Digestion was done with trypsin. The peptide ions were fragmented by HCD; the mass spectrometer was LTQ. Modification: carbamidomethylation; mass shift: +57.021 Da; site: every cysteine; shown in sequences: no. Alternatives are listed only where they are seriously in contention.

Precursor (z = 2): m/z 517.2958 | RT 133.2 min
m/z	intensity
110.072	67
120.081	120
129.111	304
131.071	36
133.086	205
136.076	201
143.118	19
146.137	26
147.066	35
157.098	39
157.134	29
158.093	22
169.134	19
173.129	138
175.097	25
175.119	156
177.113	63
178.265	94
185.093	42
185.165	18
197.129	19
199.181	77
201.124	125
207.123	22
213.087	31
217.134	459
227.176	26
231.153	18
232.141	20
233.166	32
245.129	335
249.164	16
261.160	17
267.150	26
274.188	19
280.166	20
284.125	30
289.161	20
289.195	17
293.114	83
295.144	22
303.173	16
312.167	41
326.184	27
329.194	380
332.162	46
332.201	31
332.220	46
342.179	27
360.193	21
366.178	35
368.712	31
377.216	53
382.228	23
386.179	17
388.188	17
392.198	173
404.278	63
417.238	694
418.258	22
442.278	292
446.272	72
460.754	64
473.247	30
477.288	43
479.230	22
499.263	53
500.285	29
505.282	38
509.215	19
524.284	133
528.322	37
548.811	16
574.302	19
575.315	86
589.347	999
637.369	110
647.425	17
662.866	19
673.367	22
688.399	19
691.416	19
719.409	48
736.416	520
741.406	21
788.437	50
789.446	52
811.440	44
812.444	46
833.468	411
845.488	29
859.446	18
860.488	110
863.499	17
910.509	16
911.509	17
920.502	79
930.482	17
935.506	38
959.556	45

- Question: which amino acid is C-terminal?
  Arginine [R].

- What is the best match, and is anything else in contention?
  * ISPFFIPGR (0.99)

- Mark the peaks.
    120.081 F immonium
  157.098 internal SP-CO
  158.093 y1-NH3+
  173.129 a2+
  175.119 y1+
  185.093 internal SP
  201.124 b2+
  217.134 internal PF-CO
  232.141 y2+
  233.166 internal FI-CO
  245.129 internal PF
  261.160 internal FI
  267.150 internal FF-CO
  280.166 b3-H2O+
  295.144 internal FF
  312.167 y3-NH3+
  329.194 y3+
  332.162 internal SPF
  368.712 y6++
  392.198 internal PFF
  417.238 y7++
  442.278 y4+
  460.754 y8++
  479.230 internal SPFF
  505.282 internal PFFI
  574.302 b5-H2O+
  589.347 y5+
  736.416 y6+
  833.468 y7+
  920.502 y8+

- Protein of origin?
  3-oxoacyl-[acyl-carrier-protein] synthase 2 (fabF1, Q2KA88), residues 136 to 144.

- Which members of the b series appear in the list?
  b2.

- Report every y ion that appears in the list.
  y1, y2, y3, y4, y5, y6, y7 and y8.